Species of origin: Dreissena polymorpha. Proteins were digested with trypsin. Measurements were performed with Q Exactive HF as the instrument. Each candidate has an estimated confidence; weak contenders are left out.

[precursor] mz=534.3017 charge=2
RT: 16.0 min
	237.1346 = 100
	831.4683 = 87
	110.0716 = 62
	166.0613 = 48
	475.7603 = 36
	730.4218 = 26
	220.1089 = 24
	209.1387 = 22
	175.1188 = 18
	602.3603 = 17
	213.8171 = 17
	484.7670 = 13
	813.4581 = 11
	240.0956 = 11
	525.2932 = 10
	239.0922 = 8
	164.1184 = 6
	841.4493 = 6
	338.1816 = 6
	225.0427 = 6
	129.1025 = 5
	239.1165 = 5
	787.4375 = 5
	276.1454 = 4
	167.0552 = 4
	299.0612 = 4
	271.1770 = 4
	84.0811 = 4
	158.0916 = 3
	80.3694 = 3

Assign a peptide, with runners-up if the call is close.
  VHTQGGTVIR [0.99]

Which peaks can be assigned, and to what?
imm. H (110.0716); y1-17 (158.0916); y1 (175.1188); a2 (209.1387); b2 (237.1346); y2-17 (271.1770); b3 (338.1816); y9-18^2 (475.7603); y9^2 (484.7670); p-18^2 (525.2932); y6 (602.3603); y7 (730.4218); y8-18 (813.4581); y8 (831.4683)